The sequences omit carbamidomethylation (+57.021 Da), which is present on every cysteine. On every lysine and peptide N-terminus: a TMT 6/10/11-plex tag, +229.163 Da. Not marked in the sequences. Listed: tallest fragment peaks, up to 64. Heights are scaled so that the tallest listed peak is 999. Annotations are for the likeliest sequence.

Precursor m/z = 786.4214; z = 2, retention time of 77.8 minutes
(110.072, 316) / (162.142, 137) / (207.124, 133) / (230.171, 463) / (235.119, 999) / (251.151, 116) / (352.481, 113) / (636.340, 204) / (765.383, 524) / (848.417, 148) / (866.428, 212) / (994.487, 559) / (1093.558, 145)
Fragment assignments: 110.072 immonium H, 207.124 int(PH-CO), 230.171 intact tag, 235.119 int(PH), 251.151 int(HL), 636.340 b3, 765.383 b4, 848.417 b5-H2O, 866.428 b5, 994.487 b6, 1093.558 b7
ID: MFQETQVPHLL, 0.99
PTMs: only the fixed ones | Calculated mass: 1570.8380 Da | Precursor mass error: -6.2 ppm | Matched intensity: 94% | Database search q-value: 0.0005 | Organism: Danio rerio

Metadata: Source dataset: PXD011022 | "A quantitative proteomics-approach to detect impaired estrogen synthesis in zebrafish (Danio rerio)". This sample is of Danio rerio origin. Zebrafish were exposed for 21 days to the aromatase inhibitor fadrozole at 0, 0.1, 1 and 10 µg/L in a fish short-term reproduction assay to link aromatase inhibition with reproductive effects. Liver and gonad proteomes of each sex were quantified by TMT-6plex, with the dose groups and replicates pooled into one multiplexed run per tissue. Conditions of this sample: material: liver; time: 21 days exposure. Protease used: trypsin. Measured on Q Exactive.